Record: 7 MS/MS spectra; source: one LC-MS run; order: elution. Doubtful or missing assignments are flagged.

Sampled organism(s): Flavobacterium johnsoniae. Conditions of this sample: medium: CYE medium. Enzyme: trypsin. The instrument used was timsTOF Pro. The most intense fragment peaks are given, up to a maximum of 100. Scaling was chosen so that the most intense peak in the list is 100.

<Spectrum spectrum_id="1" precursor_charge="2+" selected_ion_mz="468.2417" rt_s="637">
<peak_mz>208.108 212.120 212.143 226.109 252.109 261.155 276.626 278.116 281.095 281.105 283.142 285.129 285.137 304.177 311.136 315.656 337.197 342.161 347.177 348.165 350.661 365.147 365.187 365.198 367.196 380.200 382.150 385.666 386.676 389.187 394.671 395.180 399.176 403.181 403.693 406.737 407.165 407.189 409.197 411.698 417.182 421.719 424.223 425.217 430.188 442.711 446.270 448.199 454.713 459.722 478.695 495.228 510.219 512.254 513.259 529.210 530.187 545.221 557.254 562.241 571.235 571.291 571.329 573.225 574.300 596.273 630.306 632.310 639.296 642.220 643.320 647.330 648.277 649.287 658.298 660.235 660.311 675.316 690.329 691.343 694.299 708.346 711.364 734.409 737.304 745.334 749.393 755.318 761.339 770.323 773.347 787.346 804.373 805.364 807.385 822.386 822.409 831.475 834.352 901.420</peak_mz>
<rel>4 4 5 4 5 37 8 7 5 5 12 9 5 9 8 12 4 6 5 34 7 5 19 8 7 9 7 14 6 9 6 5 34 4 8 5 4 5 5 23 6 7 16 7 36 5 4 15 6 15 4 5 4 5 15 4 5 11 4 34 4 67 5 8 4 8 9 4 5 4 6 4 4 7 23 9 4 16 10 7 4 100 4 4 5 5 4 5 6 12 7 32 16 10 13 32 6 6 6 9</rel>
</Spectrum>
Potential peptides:
1) INHFYNK [99%]
Modifications: none
Theoretical neutral mass: 934.4661 Da
Precursor neutral mass: 934.469 Da
Order not fixed by the main ion series: none
What each peak is: y2 261.155 | a3 337.197 | b3-H2O 347.177 | b3-NH3 348.165 | b3 365.198 | b6-NH3²⁺ 386.676 | b6²⁺ 395.180 | internal NHF 399.176 | y6-NH3²⁺ 403.181 | y3-NH3 407.189 | y6²⁺ 411.698 | y3 424.223 | internal HFY 448.199 | p-NH3²⁺ 459.722 | b4-NH3 495.228 | b4 512.254 | internal NHFY 562.241 | y4 571.291 | a5 647.330 | b5-NH3 658.298 | b5 675.316 | y5 708.346 | y6-NH3 805.364 | y6 822.386

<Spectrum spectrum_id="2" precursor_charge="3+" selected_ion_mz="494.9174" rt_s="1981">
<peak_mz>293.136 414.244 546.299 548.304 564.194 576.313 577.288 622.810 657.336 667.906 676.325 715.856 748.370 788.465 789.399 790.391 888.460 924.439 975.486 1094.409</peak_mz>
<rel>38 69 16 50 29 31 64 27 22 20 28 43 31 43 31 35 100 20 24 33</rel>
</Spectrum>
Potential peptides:
1) GFGAYVVNEDQKR [90%]
Modifications: none
Theoretical neutral mass: 1481.7263 Da
From protein: L-aspartate oxidase (SAMN05444388_11231, A0A1M5TTA7)
Precursor neutral mass: 1481.730 Da
Order not fixed by the main ion series: G1-V6, N8-E9, D10-R13
What each peak is: y3-NH3 414.244 | y4 546.299 | b6-H2O 577.288 | y5-H2O 657.336 | y6 789.399 | b8-H2O 790.391 | y7 888.460

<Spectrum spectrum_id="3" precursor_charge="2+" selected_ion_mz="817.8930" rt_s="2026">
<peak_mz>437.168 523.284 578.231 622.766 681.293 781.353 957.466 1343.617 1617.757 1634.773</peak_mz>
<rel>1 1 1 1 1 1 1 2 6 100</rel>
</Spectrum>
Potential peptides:
1) KYGAEEDGYVNYVK [60%]
Precursor neutral mass: 1633.771 Da
What each peak is: y4 523.284 | y8 957.466 | y12 1343.617 | p 1634.773

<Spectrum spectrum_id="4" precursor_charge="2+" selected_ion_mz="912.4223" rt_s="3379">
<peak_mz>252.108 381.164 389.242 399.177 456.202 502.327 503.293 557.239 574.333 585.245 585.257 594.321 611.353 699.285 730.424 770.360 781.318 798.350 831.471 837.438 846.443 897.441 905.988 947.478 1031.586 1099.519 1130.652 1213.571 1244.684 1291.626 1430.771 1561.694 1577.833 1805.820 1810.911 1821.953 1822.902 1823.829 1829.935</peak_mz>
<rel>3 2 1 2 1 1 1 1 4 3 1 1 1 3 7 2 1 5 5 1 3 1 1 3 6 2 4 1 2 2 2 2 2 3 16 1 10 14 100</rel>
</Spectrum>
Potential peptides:
1) MLQC(+57.02)NTEGC(+57.02)DLILEK [90%]
Modifications: carbamidomethylation on C4 and carbamidomethylation on C9
Theoretical neutral mass: 1822.8263 Da
From protein: DUF2797 domain-containing protein (SAMN05444388_101198, A0A1M6RII5)
Precursor neutral mass: 1822.830 Da
Order not fixed by the main ion series: M1-C4, N5-E7, G8-L11, L13-K15
What each peak is: y3 389.242 | y4 502.327 | y8 947.478 | y11 1291.626 | y13-H2O 1561.694

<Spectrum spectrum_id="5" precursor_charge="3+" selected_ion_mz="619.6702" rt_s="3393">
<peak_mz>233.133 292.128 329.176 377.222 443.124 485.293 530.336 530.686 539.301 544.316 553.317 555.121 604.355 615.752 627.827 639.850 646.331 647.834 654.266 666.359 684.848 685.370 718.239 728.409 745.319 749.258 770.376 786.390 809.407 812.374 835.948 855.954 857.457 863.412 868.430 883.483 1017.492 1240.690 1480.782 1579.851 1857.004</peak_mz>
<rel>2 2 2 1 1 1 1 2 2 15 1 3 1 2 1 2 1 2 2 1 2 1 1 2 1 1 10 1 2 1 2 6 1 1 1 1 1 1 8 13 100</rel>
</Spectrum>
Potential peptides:
1) GRGGVVEDIRVDNIVMK [90%]
Modifications: none
Theoretical neutral mass: 1855.9938 Da
From protein: Polygalacturonase (BKM63_19770, A0A1J7CF78)
Precursor neutral mass: 1855.989 Da
Order not fixed by the main ion series: G1-V6, E7-D8, I9-D12, N13-I14
What each peak is: y3 377.222 | y9²⁺ 544.316 | y5 604.355 | y11²⁺ 666.359 | b8 770.376 | b16²⁺ 855.954 | b14 1480.782 | b15 1579.851 | p 1857.004

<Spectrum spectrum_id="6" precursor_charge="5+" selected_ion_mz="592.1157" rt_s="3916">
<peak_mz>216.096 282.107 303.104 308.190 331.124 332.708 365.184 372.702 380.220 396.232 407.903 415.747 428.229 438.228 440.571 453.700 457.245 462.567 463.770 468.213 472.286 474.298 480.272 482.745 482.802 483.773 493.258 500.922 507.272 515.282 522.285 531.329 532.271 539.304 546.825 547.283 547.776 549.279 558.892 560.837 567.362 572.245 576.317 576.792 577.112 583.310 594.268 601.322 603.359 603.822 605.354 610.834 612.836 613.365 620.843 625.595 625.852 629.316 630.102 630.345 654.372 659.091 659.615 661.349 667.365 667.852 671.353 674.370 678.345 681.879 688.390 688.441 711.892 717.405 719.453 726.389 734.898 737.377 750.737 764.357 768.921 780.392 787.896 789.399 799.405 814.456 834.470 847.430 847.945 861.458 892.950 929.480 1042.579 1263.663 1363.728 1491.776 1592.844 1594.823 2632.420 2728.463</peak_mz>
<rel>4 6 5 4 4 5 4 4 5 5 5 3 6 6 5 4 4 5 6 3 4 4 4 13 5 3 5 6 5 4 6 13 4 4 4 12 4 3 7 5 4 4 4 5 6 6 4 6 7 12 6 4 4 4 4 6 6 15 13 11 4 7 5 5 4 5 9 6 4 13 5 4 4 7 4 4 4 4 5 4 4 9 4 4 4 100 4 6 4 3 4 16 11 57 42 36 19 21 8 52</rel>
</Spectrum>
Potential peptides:
1) NNPDLRPIKTNTTEVGLEMQFLNRR [90%]
Modifications: none
Theoretical neutral mass: 2955.5349 Da
From protein: SusC-like TonB-dependent receptor (Fjoh_0403, A5FMY7)
Precursor neutral mass: 2955.542 Da
Order not fixed by the main ion series: P3-N11, E18-R25
What each peak is: y8³⁺ 365.184 | y3-NH3 428.229 | b14³⁺ 532.271 | y8²⁺ 547.283 | y9²⁺ 603.822 | y11²⁺ 681.879 | y5-NH3 688.390 | y12-H2O²⁺ 737.377 | y13-H2O²⁺ 787.896 | b7-H2O 789.399 | b15²⁺ 847.430 | b11 1263.663 | y12 1491.776 | y13 1592.844 | b14 1594.823 | y23 2728.463

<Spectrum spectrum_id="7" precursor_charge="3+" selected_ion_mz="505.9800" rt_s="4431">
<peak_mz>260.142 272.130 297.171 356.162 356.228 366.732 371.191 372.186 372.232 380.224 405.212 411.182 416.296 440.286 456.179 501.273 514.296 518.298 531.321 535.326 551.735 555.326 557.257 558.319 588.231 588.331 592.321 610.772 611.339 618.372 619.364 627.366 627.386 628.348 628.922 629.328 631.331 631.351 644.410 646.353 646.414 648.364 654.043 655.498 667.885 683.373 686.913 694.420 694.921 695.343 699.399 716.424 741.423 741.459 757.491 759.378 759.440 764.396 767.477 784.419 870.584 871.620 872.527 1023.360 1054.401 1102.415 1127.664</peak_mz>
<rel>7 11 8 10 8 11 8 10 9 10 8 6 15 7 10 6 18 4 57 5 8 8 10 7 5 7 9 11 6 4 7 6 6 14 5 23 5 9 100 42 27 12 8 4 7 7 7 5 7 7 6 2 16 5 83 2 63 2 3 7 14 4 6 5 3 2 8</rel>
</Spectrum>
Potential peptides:
1) KFLEQILLDLKR [99%]
Modifications: none
Theoretical neutral mass: 1514.9184 Da
Precursor neutral mass: 1514.918 Da
Order not fixed by the main ion series: F2-L3, L10-R12
What each peak is: internal LEQ 371.191 | b3-NH3 372.232 | b6²⁺ 380.224 | y3 416.296 | b4-NH3 501.273 | y4-NH3 514.296 | b4 518.298 | y4 531.321 | y5-NH3 627.386 | b5-H2O 628.348 | b5-NH3 629.328 | y5 644.410 | b5 646.353 | y11²⁺ 694.420 | y11²⁺ iso1 694.921 | b6-H2O 741.423 | y6 757.491 | b6 759.440 | y7 870.584 | b7 872.527 | y9 1127.664